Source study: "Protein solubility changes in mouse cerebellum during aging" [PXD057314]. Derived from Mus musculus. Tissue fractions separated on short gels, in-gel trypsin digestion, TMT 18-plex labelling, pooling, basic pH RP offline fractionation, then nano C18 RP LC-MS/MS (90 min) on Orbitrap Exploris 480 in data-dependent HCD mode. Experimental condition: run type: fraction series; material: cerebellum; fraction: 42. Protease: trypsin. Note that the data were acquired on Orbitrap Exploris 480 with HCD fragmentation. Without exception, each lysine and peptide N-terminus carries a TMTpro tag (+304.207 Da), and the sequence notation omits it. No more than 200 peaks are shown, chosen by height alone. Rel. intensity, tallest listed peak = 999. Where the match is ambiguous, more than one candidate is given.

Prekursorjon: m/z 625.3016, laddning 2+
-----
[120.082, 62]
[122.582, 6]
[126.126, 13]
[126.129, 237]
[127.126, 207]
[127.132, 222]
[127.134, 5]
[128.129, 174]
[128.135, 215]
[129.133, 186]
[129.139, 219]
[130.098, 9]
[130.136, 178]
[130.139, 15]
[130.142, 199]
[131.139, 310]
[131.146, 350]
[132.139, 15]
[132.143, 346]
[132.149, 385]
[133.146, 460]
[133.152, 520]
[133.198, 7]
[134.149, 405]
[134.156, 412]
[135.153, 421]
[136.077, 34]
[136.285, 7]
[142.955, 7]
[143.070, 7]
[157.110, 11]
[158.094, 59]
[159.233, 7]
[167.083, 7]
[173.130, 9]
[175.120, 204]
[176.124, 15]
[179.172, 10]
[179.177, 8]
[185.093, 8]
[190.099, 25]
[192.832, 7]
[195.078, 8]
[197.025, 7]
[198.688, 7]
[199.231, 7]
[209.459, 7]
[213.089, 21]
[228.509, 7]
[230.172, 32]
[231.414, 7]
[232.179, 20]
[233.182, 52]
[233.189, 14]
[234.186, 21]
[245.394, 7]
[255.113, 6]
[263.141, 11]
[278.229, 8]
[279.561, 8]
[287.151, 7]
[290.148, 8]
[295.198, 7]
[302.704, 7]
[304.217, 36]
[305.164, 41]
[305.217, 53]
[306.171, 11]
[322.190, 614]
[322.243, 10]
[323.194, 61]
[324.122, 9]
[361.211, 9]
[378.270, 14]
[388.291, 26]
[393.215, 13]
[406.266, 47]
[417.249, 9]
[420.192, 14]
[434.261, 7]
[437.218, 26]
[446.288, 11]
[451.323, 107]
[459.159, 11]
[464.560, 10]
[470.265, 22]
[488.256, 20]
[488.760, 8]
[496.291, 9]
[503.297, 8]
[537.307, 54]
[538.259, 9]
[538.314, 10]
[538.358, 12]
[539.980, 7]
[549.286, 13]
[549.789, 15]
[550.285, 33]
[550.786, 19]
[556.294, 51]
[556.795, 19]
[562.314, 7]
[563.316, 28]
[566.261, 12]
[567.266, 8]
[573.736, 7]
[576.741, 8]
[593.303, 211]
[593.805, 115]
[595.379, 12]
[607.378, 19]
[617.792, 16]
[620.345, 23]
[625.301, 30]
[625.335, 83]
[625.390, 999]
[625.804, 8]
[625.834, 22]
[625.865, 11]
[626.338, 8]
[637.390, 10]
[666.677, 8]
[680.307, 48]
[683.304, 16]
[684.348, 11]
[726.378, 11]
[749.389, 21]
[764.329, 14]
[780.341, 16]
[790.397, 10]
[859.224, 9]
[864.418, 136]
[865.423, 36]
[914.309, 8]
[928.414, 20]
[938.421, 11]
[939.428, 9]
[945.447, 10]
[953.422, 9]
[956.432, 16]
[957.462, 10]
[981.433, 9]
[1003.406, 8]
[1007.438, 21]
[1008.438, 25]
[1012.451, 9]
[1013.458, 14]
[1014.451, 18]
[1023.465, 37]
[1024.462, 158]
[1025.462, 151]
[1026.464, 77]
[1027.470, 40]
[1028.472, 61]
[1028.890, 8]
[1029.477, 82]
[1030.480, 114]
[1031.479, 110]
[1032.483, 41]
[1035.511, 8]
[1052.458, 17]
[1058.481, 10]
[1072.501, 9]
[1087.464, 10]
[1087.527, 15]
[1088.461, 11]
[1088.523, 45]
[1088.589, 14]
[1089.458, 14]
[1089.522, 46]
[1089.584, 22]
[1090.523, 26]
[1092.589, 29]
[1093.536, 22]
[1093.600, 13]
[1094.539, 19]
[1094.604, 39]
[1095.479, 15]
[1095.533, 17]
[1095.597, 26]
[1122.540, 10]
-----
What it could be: {"TMM[Oxidation]EDFR": "fairly confident"}
Modified residues: oxidation on M3; Molecular formula: C46[13C]7H85N11[15N]2O17S2; Calculated mass: 1248.5803 Da; Cleavages seen: 6 of 6; Species: Mus musculus
Peak annotations:
175.120 y1
322.190 y2
437.218 y3
566.261 y4
406.266 b1
537.307 b2
684.348 b3
928.414 b5
157.110 y1-H2O
158.094 y1-NH3
305.164 y2-NH3
420.192 y3-NH3
780.341 y6-CH4SO
620.345 b3-CH4SO
749.389 b4-CH4SO
864.418 b5-CH4SO
378.270 a1
593.303 parent-CH4SO 2+
625.301 parent 2+
120.082 imm. F
305.217 tag ion
126.126 reporter
126.129 reporter
127.126 reporter
127.132 reporter
127.134 reporter
128.129 reporter
128.135 reporter
129.133 reporter
129.139 reporter
130.136 reporter
130.139 reporter
130.142 reporter
131.139 reporter
131.146 reporter
132.139 reporter
132.143 reporter
132.149 reporter
133.146 reporter
133.152 reporter
134.149 reporter
134.156 reporter
135.153 reporter
176.124 y1 isotope
323.194 y2 isotope
538.314 b2 isotope
567.266 y4 isotope
593.805 parent-CH4SO 2+ isotope
625.804 parent 2+ isotope
865.423 b5-CH4SO isotope